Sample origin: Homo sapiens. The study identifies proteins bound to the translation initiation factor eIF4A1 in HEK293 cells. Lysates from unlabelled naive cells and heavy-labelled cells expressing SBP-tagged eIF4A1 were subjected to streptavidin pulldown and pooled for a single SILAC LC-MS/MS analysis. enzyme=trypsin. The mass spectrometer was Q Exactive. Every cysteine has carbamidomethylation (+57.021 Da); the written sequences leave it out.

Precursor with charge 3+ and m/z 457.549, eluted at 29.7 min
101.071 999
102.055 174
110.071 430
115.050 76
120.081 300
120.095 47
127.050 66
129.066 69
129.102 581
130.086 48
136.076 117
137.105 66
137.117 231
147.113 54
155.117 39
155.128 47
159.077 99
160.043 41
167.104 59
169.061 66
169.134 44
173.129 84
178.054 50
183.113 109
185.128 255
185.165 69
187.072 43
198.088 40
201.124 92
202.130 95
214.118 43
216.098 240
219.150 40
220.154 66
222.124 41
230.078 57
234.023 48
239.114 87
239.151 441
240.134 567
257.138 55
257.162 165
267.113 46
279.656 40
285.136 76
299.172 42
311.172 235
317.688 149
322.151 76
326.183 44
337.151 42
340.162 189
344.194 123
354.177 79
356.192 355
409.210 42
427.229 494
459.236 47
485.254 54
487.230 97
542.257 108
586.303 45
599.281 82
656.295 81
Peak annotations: 185.128 = y1 +R[+10.0083], 299.172 = y2 +N, 356.192 = y3 +G, 427.229 = y4 +A, 214.118 = y4^2, 542.257 = y5 +D, 599.281 = y6 +G, 656.295 = y7 +G, 340.162 = b3 +TTH, 487.230 = b4 +F, 586.303 = b5 +V, 322.151 = b3-18, 459.236 = a4, 230.078 = int. GGD, 485.254 = int. THFV, 102.055 = imm E, 110.071 = imm H, 120.081 = imm F
ID: TTHFVEGGDAGNR[+10.0083] [99%]
Monoisotopic mass: 1369.6250 Da; Explained intensity: 33%; Organism: Homo sapiens